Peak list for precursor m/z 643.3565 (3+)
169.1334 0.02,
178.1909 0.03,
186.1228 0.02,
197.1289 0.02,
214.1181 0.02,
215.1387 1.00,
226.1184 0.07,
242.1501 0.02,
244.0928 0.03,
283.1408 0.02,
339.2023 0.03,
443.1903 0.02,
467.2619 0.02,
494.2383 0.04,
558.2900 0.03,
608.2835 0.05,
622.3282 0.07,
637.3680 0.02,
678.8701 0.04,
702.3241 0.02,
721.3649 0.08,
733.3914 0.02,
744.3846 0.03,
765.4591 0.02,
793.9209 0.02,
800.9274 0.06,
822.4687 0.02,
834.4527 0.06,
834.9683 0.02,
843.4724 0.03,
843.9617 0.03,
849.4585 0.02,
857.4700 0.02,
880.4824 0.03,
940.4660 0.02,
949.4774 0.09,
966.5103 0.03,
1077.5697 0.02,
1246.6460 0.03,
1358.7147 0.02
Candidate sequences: {"NELHNLLDKPQLQGIPV": "very strong"}
PTMs: none
Chemical formula: C86H142N24O26
Theoretical neutral mass: 1927.0527 Da
Precursor mass error: -2.6 ppm
Explained intensity: 72%
Backbone bonds with an ion: 9 of 16
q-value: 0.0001
Specificity: one end was not made by the enzyme
Peak assignments: y2 215.1387 | b8 949.4774 | b6 721.3649 | internal PQ 226.1184 | b14²⁺ 800.9274 | b7 834.4527 | b5 608.2835 | b4 494.2383 | b2 244.0928 | internal PQL 339.2023 | internal QL 242.1501 | b9 1077.5697 | b15²⁺ 857.4700 | internal PQLQGI 637.3680 | y2-H2O 197.1289 | internal PQLQ 467.2619

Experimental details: Organism of origin: Homo sapiens. The sample: material: retinal pigment epithelium, organelle-enriched fraction; clinical group: early AMD (Minnesota Grading System stage 2). The proteins underwent trypsin digestion. Spectra from Orbitrap Fusion Lumos.